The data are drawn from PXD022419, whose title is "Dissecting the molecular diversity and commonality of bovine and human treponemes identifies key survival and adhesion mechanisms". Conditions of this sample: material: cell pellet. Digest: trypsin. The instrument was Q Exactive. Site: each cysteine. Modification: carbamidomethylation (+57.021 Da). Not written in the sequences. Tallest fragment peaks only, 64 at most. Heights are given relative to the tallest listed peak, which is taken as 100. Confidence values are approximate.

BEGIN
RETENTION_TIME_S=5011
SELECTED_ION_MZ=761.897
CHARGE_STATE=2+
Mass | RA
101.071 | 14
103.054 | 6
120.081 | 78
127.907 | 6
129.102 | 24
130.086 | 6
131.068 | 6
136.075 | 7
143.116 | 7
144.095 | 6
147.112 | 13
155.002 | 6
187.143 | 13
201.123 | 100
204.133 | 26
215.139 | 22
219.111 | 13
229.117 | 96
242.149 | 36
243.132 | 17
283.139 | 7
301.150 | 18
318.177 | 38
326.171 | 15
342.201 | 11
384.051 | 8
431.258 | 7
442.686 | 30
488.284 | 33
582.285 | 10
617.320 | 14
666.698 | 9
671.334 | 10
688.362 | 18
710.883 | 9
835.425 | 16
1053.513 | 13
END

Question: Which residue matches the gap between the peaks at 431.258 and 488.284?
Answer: The two peaks differ by 57.026; this matches glycine (G), residue mass 57.021.

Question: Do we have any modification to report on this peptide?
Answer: No reportable modification.

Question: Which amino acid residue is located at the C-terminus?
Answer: Lysine, symbol K.

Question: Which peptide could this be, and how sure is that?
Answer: DLLQAFFAEGINGK
Assignment confidence: firm

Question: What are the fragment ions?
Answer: {"immonium Q": 101.071, "immonium F": 120.081, "y1-H2O": 129.102, "y1-NH3": 130.086, "y1": 147.112, "a2": 201.123, "y2": 204.133, "internal AF": 219.111, "b2": 229.117, "internal LQ": 242.149, "y3-NH3": 301.150, "y3": 318.177, "b3": 342.201, "y4": 431.258, "y5": 488.284, "y11-H2O++": 582.285, "y6": 617.320, "b6-NH3": 671.334, "b6": 688.362, "b7": 835.425}

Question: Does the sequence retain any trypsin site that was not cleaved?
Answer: The peptide contains none.

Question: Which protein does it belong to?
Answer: PNPLA domain-containing protein (HMPREF9195_01885, A0AA87NPR4, Treponema medium), residues 272 to 285.

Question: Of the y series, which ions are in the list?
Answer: y1, y2, y3, y4, y5 and y6.

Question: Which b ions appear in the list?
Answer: b2, b3, b6 and b7.